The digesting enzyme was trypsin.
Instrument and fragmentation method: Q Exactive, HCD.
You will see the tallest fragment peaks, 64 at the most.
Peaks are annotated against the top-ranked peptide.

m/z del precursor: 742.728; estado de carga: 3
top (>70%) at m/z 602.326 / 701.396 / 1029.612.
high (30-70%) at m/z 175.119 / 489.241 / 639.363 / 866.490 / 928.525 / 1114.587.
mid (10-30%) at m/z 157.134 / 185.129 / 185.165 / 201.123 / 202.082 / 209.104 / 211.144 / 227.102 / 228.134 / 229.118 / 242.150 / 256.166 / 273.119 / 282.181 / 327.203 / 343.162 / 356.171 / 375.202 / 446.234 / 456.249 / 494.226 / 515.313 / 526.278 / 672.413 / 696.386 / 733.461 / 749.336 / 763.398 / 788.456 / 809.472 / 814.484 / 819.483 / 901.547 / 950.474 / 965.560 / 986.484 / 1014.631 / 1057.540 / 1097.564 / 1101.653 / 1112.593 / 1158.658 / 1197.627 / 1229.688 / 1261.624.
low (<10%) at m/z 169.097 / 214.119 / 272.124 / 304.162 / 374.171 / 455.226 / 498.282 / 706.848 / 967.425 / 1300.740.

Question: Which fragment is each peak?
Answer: y1+ +R (175.12); y2+ +E (304.16); y3+ +A (375.20); y4+ +N (489.24); y5+ +L (602.33); y6+ +V (701.40); y7+ +L (814.48); y8+ +N (928.53); y10+ +GE (1114.59); y11+ +M[+15.9949] (1261.62); b2+ +AH (209.10); b3+ +F (356.17); b5+ +GL (526.28); b6+ +I (639.36); b7+ +G (696.39); b8+ +L (809.47); b9+ +G (866.49); b10+ +V (965.56); b11+ +M[+15.9949] (1112.59); b14++ +GEN (706.85); b15++ +L (763.40); y8-NH3++ (456.25); y10-NH3+ (1097.56); y11-CH4SO+ (1197.63); a5+ (498.28); internal NL (228.13); internal NLV (327.20)

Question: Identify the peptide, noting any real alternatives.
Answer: AHFGLIGLGVM[+15.9949]GENLVLNAER
Match confidence: very high, 99%

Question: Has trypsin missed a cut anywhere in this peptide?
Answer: It has none.